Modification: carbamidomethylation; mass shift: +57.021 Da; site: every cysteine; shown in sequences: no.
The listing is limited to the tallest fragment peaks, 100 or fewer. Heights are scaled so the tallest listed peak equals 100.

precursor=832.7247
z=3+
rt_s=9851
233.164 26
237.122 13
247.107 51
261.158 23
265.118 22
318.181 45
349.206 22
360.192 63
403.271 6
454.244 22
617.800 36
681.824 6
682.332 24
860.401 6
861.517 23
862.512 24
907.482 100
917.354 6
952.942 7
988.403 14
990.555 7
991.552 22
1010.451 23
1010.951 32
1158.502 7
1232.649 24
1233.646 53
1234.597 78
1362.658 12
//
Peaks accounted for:
mz,ion
682.332,y6
907.482,y8
454.244,y8²⁺
1234.597,y11
617.800,y11²⁺
1362.658,y13
681.824,y13²⁺
860.401,y16²⁺
952.942,y18²⁺
1010.451,y19²⁺
265.118,b2
247.107,b2-H2O
360.192,b3-H2O
237.122,a2
1010.951,y19²⁺ isotope
Call: YTLVDGQGNWGAPDDPKSFAAMR
Certainty: fairly high
Modified residues: none
Error: -0.7 ppm
Explained intensity: 62%
Bond coverage: 8 of 22
Protein: DNA topoisomerase 4 subunit A (parC, Q88DB5)
Residues: 104-126
Organism: Pseudomonas putida
Residues the ladder does not order: Y1-T2, L3-V4, G6-Q7, G8-W10, G11-A12, P13-D15, P16-K17, S18-R23

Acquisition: The sample material stems from Pseudomonas putida KT2440. Sample details: strain: PaW85 (KT2440 isogenic); material: whole cells; genotype: truA deletion; medium: M9 glucose + casamino acids; time: mid-log phase. Cleavage enzyme: trypsin. These spectra were measured on LTQ Orbitrap XL.